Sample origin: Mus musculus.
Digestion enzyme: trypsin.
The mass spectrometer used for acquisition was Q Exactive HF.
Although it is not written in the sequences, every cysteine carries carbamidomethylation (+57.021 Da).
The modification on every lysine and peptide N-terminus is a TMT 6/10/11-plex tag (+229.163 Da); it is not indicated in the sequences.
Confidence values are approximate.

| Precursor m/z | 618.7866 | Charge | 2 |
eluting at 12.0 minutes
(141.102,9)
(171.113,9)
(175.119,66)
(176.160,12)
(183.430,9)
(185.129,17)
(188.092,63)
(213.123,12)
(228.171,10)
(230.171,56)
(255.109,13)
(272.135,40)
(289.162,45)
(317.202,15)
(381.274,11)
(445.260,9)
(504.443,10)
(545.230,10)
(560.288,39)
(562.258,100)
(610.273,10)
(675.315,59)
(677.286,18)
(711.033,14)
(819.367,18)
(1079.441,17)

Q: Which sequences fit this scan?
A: SQDDSGENR (0.99)

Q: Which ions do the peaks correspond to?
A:
y(1): 175.119
y(2): 289.162
y(5): 562.258
y(6): 677.286
b(1): 317.202
b(2): 445.260
b(3): 560.288
b(4): 675.315
b(6): 819.367
y(2)-NH3: 272.135
y(5)-NH3: 545.230
precursor-NH3++: 610.273
tag ion: 230.171

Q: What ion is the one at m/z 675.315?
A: The ion b(4) accounts for m/z 675.315: the first 4 residues (SQDD), charge 1+.